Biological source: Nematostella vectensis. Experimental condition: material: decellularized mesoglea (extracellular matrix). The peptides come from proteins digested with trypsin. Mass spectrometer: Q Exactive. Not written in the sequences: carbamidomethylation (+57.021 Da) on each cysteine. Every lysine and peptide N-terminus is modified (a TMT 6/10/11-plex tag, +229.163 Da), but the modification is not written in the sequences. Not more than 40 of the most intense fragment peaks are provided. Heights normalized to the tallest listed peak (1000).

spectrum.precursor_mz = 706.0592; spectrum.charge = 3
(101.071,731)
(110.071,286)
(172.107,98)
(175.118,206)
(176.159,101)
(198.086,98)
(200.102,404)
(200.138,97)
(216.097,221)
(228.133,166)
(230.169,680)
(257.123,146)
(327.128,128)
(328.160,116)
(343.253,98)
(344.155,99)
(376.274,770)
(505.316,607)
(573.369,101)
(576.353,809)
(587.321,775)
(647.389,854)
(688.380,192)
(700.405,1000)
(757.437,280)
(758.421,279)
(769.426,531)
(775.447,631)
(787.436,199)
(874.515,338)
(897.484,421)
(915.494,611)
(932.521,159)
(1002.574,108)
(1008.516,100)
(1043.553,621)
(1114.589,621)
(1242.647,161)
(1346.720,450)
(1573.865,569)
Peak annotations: 376.274 y1, 505.316 y2, 576.353 y3, 647.389 y4, 775.447 y5, 874.515 y6, 1002.574 y7, 343.253 b1, 587.321 b3, 700.405 b4, 787.436 b5, 915.494 b6, 1043.553 b7, 1114.589 b8, 1242.647 b9, 757.437 y5-18, 758.421 y5-17, 769.426 b5-18, 897.484 b6-18, 172.107 int. QA-28, 198.086 int. SQ-18, 200.102 int. QA, 200.138 int. QV-28, 216.097 int. SQ, 228.133 int. QV, 257.123 int. QQ, 328.160 int. QQA, 344.155 int. SQQ, 101.071 Imm-Q, 230.169 cleaved tag
Candidate: IEDLSQQAQVQAAEK
Conf.: high
Mods: only the fixed ones; Precursor mass error: -0.9 ppm; Matched intensity: 85%; Cleavages seen: 13 of 14; From protein: NAC-A/B domain-containing protein (NEMVEDRAFT_v1g240229, A7RRQ8); Protein positions: 118-132; Taxon: Nematostella vectensis; Precursor neutral mass: 2115.156 Da; Order taken from the database: E2-D3